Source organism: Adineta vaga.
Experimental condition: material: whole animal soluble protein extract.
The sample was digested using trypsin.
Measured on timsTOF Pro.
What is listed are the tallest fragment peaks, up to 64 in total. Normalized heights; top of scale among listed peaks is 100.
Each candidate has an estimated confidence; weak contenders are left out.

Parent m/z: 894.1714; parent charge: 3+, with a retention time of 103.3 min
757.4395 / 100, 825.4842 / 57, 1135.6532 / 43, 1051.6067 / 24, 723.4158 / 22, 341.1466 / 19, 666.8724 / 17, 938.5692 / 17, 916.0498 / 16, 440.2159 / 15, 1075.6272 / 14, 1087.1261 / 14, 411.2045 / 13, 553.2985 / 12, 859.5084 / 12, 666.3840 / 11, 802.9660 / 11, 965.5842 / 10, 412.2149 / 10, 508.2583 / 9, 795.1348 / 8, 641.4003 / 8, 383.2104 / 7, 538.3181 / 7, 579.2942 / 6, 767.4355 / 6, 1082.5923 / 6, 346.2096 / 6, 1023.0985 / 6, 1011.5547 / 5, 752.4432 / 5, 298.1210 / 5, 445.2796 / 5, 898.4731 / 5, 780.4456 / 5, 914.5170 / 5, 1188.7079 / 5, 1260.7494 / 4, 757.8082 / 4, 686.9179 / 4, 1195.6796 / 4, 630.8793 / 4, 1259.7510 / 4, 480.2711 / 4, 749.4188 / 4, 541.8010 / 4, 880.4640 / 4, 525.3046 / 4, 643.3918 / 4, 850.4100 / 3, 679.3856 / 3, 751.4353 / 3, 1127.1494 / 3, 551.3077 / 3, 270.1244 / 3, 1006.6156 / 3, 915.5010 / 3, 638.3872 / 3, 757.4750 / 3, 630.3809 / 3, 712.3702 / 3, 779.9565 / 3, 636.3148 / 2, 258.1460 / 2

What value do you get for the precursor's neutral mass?
2679.492 Da, i.e. (m/z − 1.00728) × 3.

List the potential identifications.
{"(pyro)-QWLPAGDVLLTMIAIHLPSPVVAQK": "almost certain"}

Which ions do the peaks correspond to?
258.15 y2-NH3 | 270.12 a2 | 298.12 b2 | 341.15 PAGD internal | 346.21 y3 | 383.21 a3 | 411.20 b3 | 440.22 PAGDV internal | 445.28 y4 | 508.26 b4 | 538.32 y10²⁺ | 553.30 PAGDVL internal | 579.29 b5 | 630.38 y12²⁺ | 636.31 b6 | 641.40 y6 | 686.92 y13²⁺ | 752.44 y14²⁺ | 757.44 y22³⁺ | 795.13 y23³⁺ | 802.97 y15²⁺ | 825.48 y8 | 850.41 b8 | 859.51 y16²⁺ | 916.05 y17²⁺ | 938.57 y9 | 965.58 y18²⁺ | 1011.55 b19-H2O²⁺ | 1023.10 y19²⁺ | 1051.61 y20²⁺ | 1075.63 y10 | 1087.13 y21²⁺ | 1127.15 y22-NH3²⁺ | 1135.65 y22²⁺ | 1188.71 y11 | 1259.75 y12 | 1260.75 y12 iso1